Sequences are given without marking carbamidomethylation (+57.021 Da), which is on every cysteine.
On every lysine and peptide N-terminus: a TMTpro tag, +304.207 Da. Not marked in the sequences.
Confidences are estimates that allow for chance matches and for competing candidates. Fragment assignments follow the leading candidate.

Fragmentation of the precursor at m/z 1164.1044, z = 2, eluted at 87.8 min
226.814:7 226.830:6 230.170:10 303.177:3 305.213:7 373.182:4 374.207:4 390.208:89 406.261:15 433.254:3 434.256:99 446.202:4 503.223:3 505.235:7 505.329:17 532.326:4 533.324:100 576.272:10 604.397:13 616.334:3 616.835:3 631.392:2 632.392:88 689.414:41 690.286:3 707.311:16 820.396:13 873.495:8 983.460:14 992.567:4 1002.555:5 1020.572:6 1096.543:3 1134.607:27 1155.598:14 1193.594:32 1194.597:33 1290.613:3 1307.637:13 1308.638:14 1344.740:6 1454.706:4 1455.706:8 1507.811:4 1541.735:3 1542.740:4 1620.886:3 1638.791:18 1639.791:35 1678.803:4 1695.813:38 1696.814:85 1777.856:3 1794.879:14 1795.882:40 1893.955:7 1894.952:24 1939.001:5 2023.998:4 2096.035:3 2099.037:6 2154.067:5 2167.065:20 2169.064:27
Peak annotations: {"y3": 303.18, "whole tag": 305.21, "y4-NH3": 373.18, "internal PIY": 374.21, "y4": 390.21, "a1": 406.26, "b1": 434.26, "internal PSFN": 446.20, "y5": 505.24, "a2": 505.33, "b2": 533.32, "y6": 576.27, "a3": 604.40, "b3": 632.39, "b4": 689.41, "y7-NH3": 690.29, "y7": 707.31, "y8": 820.40, "b6": 873.50, "y9": 983.46, "a7": 992.57, "b7-H2O": 1002.56, "b7": 1020.57, "y10": 1096.54, "b8": 1134.61, "prec-NH3++": 1155.60, "y11": 1193.59, "y11 isotope": 1194.60, "y12-NH3": 1290.61, "y12": 1307.64, "y12 isotope": 1308.64, "b10": 1344.74, "y13": 1454.71, "b11": 1507.81, "y14": 1541.74, "y14 isotope": 1542.74, "b12": 1620.89, "y15": 1638.79, "y15 isotope": 1639.79, "y16": 1695.81, "y17-NH3": 1777.86, "y17": 1794.88, "y18": 1893.96}
Best match: EVVGPSFNPIYIMADSGAR
P(correct): 0.99
Other candidates: -
PTMs: only the fixed ones
Chemical formula: C98[13C]7H164N24[15N]2O31S
Calculated monoisotopic mass: 2326.1952 Da
Explained intensity: 76%
Bonds covered: 16 of 18
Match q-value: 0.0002
Observed mass: 2326.194 Da
Order not shown by the fragments: G17-R19

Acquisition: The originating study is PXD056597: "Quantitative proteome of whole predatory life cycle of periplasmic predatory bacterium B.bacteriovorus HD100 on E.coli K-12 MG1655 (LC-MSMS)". The biological material was derived from Bdellovibrio bacteriovorus HD100. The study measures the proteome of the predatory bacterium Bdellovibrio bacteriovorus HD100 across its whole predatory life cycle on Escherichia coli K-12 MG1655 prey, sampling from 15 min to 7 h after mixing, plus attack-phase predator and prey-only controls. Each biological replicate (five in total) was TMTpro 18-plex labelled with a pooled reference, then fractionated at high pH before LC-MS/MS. Protease for the digest: trypsin. The spectra were recorded on Orbitrap Fusion Lumos.